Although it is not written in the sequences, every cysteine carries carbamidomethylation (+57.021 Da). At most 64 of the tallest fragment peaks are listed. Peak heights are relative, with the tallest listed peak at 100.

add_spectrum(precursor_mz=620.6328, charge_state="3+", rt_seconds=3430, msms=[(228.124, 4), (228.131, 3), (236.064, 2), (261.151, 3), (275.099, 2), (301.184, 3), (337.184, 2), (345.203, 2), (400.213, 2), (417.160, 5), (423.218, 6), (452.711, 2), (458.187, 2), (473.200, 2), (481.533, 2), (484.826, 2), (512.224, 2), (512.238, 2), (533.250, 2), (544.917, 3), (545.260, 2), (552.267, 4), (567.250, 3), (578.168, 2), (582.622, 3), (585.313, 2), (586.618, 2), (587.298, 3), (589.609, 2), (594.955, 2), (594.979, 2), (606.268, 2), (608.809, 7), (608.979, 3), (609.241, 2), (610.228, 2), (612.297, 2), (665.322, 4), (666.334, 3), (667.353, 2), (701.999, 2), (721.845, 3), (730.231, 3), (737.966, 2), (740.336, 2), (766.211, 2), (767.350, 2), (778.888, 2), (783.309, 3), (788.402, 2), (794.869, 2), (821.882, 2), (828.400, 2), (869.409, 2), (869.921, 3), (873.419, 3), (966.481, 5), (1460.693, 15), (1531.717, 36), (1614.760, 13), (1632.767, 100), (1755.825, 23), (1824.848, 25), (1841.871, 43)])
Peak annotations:
mz,ion
423.218,y3
966.481,y8
552.267,y9 2+
608.809,y10 2+
666.334,y11 2+
1460.693,y12
1531.717,y13
1632.767,y14
873.419,y15 2+
582.622,y15 3+
228.131,b2
400.213,b4
721.845,y12-H2O 2+
1614.760,y14-H2O
512.238,b5-NH3
740.336,b7-NH3
301.184,a3
417.160,internal TAED
Candidate: NLTAEDIHDSVELFEK - 0.99
Modified residues: none; Precursor error: -9.8 ppm; Matched intensity: 54%; Bonds covered: 9 of 15; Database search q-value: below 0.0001

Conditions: Protein digestion was performed with trypsin.